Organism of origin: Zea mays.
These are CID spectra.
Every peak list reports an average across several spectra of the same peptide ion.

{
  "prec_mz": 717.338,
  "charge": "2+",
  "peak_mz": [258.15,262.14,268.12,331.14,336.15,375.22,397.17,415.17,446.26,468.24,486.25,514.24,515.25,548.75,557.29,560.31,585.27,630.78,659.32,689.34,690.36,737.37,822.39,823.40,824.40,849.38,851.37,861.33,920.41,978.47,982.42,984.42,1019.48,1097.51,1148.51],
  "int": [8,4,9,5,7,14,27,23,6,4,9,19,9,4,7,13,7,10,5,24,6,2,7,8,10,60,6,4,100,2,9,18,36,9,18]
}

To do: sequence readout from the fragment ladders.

At charge 2+, a precursor m/z of 717.338 gives a neutral mass of 1432.661 Da.

With water plus a proton (19.018) as the starting point, the y ladder from the C-terminus reads:
y2 262.14: +243.12 = possibly D + K, or R + S
y3 375.22: +113.08 = L/I
y4 446.26: +71.04 = A
y5 560.31: +114.05 = N
y6 689.34: +129.03 = E
y? 849.38: +160.04 = possibly C + G
y? 920.41: +71.03 = A
y? 1019.48: +99.07 = V
y? 1148.51: +129.03 = E
Spacing between the final y ion and MH+: 285.16 = possibly E + R, or V + W

The b ladder begins at 1.007 (a proton) and is read from the N-terminus:
b? 415.17: +414.16 = a gap (residues unknown)
b? 514.24: +99.07 = V
b? 585.27: +71.03 = A

Putting the steps together: [285.16]EVA[160.04]ENAL[243.12]. This is not a full sequence. L = Leu or Ile.

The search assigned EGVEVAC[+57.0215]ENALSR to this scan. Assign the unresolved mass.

EGV weighs 285.132, for the gap of 285.16.
C[+57.0215] weighs 160.031, for the gap of 160.04.
SR weighs 243.133, for the gap of 243.12.
Calculated mass 1432.662 Da; observed 1432.661 Da.

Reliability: 0.99
Fragment matches: 258.15: a3 | 262.14: y2 | 268.12: b3-H2O | 331.14: internal-VAC[+57.0215] | 375.22: y3 | 397.17: b4-H2O | 415.17: b4 | 446.26: y4 | 486.25: a5 | 514.24: b5 | 515.25: b5 M+1 | 557.29: a6 | 560.31: y5 | 585.27: b6 | 689.34: y6 | 690.36: y6 M+1 | 849.38: y7 | 920.41: y8 | 1019.48: y9 | 1148.51: y10